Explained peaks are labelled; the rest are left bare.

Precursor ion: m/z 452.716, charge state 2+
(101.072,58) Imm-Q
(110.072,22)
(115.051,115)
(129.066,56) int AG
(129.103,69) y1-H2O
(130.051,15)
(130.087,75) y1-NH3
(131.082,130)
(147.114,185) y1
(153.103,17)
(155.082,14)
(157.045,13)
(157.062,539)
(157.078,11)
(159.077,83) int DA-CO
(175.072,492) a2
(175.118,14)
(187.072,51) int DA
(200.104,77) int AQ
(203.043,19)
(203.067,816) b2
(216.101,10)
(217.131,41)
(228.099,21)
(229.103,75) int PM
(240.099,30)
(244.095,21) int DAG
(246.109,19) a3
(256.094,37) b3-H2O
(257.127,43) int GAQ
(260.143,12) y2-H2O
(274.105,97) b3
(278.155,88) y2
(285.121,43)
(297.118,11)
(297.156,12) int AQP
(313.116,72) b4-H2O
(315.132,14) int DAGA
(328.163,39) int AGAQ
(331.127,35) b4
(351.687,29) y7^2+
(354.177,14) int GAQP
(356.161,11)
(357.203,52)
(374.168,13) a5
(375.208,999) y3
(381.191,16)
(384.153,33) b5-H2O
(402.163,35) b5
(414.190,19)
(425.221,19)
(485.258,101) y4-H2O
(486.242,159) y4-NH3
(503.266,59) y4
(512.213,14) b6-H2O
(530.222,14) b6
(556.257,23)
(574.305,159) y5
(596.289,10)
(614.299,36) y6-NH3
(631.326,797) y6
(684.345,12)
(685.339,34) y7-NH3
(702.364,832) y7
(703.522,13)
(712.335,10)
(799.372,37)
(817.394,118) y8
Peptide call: SDAGAQPMK (99%)
Modified residues: none; Backbone bonds with an ion: 8 of 8; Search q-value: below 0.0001; Protein match: Translation initiation factor IF-2 (infB, A0A4P6HNW6)

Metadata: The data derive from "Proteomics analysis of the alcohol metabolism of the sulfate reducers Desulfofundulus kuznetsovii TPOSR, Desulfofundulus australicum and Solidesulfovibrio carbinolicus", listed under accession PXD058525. Conditions of this sample: material: cells; genotype: wild type; treatment: electron donor: ethanol; dose: 20 mM; medium: sulfate basal medium with cobalt and vitamin B12; time: mid-exponential phase. Digestion: trypsin. Run on Orbitrap Exploris 480, fragmented with HCD.